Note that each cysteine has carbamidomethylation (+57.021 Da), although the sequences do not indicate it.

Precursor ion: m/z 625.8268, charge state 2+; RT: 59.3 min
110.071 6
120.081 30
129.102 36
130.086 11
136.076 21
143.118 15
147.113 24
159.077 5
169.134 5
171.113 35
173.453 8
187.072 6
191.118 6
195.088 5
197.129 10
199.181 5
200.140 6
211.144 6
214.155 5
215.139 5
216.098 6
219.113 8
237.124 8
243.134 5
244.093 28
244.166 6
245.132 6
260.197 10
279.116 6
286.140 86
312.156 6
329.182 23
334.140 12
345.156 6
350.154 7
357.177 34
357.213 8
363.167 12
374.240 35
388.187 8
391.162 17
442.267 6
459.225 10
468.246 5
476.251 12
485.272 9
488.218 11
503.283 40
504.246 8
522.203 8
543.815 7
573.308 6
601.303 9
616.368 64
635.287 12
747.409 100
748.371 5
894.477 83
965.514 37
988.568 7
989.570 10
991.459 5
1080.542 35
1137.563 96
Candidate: IGDAFMLENIK, near certain
Calculated monoisotopic mass: 1249.6377 Da; Precursor error: +1.1 ppm; Bond coverage: 10 of 10; Protein match: Periplasmic protein (SMUL_0228, A0AA86AIX3); Location: 252-262; Organism: Sulfurospirillum multivorans
Peak identities: y6 (747.41); y10 (1137.56); b3 (286.14); y7 (894.48); y5 (616.37); y4 (503.28); y8 (965.51); y1-H2O (129.10); b2 (171.11); y3 (374.24); y9 (1080.54); b4 (357.18); immonium F (120.08); internal-EN (244.09); y1 (147.11); a4 (329.18); internal-GDAF (391.16); a2 (143.12); b6 (635.29); a5 (476.25); internal-DAF (334.14); y1-NH3 (130.09); internal-MLEN (488.22); y2 (260.20); y4-H2O (485.27); internal-AF (219.11); y3-NH3 (357.21); b5 (504.25); internal-AFM (350.15); internal-DA (187.07); internal-EN-CO (216.10); internal-FM (279.12); internal-AF-CO (191.12); internal-ML (245.13); b7 (748.37); internal-DA-CO (159.08); b9 (991.46); internal-LE-CO (215.14); internal-LE (243.13)

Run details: Species in the dataset: Sulfurospirillum multivorans and Sulfurospirillum cavolei NBRC 109482. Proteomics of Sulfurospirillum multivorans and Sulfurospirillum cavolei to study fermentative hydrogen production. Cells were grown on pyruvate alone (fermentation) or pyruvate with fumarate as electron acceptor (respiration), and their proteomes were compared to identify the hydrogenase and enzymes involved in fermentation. Cells lysed by bead mill; crude extract run briefly into SDS gel, band excised, reduced, alkylated, trypsin digested, ZipTip desalted; nano-LC C18 90 min gradient, Orbitrap Fusion DDA with HCD. The sample: material: cells; extract: crude extract, short SDS gel cleanup. The proteins underwent trypsin digestion. Instrument and fragmentation method: Orbitrap Fusion, HCD.